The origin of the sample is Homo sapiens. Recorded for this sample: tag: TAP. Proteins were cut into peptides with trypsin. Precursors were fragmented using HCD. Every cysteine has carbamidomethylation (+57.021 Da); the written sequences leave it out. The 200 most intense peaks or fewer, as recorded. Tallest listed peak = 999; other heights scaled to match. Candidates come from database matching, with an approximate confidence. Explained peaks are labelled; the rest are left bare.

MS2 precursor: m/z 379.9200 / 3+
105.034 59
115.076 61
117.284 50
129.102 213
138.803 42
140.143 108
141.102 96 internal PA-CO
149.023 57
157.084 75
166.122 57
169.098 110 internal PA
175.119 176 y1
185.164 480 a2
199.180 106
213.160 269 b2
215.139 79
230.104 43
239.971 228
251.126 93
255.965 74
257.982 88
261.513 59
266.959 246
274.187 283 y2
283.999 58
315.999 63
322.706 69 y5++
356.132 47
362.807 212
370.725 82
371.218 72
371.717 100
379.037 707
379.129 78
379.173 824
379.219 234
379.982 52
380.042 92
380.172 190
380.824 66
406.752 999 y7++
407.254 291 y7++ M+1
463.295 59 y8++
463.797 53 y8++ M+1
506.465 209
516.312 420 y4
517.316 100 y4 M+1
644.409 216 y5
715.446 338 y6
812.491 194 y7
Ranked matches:
#1 VLLPAKLEVR (prob. 0.90)
Modified residues: none
Precursor mass error: +8.8 ppm
Intensity explained: 46%
Source protein: Mitogen-activated protein kinase kinase kinase 6 (MAP3K6, O95382)
Protein positions: 535-544
Taxon: Homo sapiens